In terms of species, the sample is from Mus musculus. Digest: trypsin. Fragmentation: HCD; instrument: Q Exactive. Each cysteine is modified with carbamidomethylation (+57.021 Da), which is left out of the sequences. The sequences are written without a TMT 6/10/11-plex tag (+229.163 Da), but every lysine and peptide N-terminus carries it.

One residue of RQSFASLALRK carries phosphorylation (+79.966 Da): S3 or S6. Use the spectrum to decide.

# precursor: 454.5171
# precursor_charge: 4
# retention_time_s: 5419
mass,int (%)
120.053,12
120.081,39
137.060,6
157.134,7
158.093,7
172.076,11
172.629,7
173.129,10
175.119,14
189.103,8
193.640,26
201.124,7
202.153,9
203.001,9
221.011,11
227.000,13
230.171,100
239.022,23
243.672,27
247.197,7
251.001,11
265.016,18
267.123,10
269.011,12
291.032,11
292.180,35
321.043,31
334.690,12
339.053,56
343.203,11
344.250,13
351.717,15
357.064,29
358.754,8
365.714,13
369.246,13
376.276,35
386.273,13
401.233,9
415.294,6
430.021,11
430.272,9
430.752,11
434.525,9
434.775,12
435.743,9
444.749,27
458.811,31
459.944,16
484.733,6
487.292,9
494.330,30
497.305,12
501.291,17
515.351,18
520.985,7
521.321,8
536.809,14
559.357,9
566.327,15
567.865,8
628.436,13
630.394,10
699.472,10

S3 carries the modification: RQS(+79.97)FASLALRK. Ion evidence (y6^2 at 458.811, y7^2 at 494.330 and y8^2 at 567.865) fits S3, not S6.

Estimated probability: 99%
Peak assignments: 120.08 immonium F, 193.64 b1^2, 230.17 intact tag, 292.18 b3-98^2, 358.75 y4^2, 365.71 b4-98^2, 376.28 y1, 386.27 b1, 401.23 b5-98^2, 415.29 y5^2, 430.02 precursor-98^4, 430.27 precursor-98^4 M+1, 444.75 b6-98^2, 458.81 y6^2, 484.73 b6-18^2, 494.33 y7^2, 497.31 b2-17, 501.29 b7-98^2, 515.35 y2-17, 536.81 b8-98^2, 559.36 y8-17^2, 567.87 y8^2, 628.44 y3-17, 699.47 y4-17